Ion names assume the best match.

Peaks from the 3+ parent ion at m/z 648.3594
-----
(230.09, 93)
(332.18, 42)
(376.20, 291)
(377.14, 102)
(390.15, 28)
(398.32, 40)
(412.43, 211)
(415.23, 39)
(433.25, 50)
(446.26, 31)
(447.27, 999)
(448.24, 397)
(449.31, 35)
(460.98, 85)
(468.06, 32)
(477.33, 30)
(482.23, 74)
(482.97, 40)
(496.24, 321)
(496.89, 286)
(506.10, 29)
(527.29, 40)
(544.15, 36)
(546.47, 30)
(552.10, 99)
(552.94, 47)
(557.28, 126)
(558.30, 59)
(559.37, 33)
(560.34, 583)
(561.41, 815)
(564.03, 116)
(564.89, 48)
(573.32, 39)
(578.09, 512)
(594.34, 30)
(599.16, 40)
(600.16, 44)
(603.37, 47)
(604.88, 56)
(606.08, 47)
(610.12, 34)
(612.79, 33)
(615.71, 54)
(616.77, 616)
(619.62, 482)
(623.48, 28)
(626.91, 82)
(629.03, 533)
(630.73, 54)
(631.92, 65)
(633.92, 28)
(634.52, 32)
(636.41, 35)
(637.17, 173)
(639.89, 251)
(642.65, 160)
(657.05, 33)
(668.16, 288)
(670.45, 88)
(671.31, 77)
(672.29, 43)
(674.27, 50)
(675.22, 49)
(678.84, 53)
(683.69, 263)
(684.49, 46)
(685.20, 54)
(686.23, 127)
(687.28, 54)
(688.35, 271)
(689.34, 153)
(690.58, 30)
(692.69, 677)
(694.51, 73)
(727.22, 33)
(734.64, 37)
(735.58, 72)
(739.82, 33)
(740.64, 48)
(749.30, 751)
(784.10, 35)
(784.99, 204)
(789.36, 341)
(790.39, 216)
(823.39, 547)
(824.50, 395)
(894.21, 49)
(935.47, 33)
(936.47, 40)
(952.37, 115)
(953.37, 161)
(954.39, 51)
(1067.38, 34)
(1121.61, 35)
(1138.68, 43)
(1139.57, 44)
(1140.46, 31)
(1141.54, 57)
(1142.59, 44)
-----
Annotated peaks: y1 = 376.20; y2 = 447.27; y3 = 560.34; y4 = 688.35; y5 = 789.36; y6 = 952.37; b3 = 557.28; b4 = 686.23; b5 = 823.39; b5²⁺ = 412.43; b6²⁺ = 460.98; b7²⁺ = 496.24; b8²⁺ = 578.09; b10²⁺ = 692.69; b11²⁺ = 749.30; y4-H2O = 670.45; p-H2O³⁺ = 642.65; y1 M+1 = 377.14; y2 M+1 = 448.24; b3 M+1 = 558.30; b4 M+1 = 687.28; y4 M+1 = 689.34; y5 M+1 = 790.39
Rank 1: [+229.1629]-PTEEHPAYTQIAK[+229.1629] (prob. 99%)
Mods: a TMT 6/10/11-plex tag on the N-terminus and a TMT 6/10/11-plex tag on K13
Elemental formula: C82[13C]8H141N19[15N]2O26
Share of listed intensity explained: 49%
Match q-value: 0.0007
Source protein: Secretory carrier-associated membrane protein 1 (SCAMP1, O15126)
Protein positions: 66-78
Organism: Homo sapiens
Residues the ladder does not order: P1-E3

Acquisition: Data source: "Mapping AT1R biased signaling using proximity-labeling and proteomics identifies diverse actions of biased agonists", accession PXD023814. The biological material was derived from Homo sapiens. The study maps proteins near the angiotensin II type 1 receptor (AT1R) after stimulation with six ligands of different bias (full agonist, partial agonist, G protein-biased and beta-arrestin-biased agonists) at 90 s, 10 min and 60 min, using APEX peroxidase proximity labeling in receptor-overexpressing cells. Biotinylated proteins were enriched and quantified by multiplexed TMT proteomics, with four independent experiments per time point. Protein digestion was performed with trypsin. Peptide fragmentation: CID. Low-resolution MS/MS; allow 0.5 m/z on fragment masses.